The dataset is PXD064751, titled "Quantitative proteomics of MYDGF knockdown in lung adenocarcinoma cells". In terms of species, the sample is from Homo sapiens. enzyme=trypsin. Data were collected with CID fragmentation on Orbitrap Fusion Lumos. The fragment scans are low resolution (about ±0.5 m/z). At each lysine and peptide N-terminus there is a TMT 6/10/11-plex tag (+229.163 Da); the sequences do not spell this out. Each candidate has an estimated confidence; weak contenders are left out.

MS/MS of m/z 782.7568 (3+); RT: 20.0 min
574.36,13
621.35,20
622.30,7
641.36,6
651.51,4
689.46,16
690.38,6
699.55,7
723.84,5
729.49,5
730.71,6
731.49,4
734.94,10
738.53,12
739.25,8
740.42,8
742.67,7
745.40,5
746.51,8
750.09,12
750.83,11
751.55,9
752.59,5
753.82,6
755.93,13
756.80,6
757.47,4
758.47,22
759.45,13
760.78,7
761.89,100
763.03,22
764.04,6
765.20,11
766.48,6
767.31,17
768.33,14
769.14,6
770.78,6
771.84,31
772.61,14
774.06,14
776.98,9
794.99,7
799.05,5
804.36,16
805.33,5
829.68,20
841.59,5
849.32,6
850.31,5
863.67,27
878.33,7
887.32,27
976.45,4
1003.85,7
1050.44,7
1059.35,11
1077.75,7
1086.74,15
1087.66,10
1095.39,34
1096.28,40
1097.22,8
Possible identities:
#1 TQDDDTVNKLHPVYSR (prob. 0.90)
Elemental formula: C96[13C]8H166N26[15N]2O33
Monoisotopic mass: 2345.2381 Da
Error: +4.5 ppm
Intensity explained: 33%
Bond coverage: 7 of 15
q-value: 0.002
Source protein: Inositol hexakisphosphate and diphosphoinositol-pentakisphosphate kinase 2 (PPIP5K2, O43314)
Organism: Homo sapiens
Order not fixed by the main ion series: T1-D3, T6-K9, P12-S15
Annotated peaks:
771.84 → y11^2
863.67 → b11^2
887.32 → y13^2
758.47 → y6
829.68 → y12^2
621.35 → y5
804.36 → b5
689.46 → b4
1086.74 → b15^2
574.36 → b3
759.45 → y6 iso1
738.53 → b9^2
776.98 → p-H2O^3
794.99 → b10^2
622.30 → y5 iso1
690.38 → b4 iso1
805.33 → b5 iso1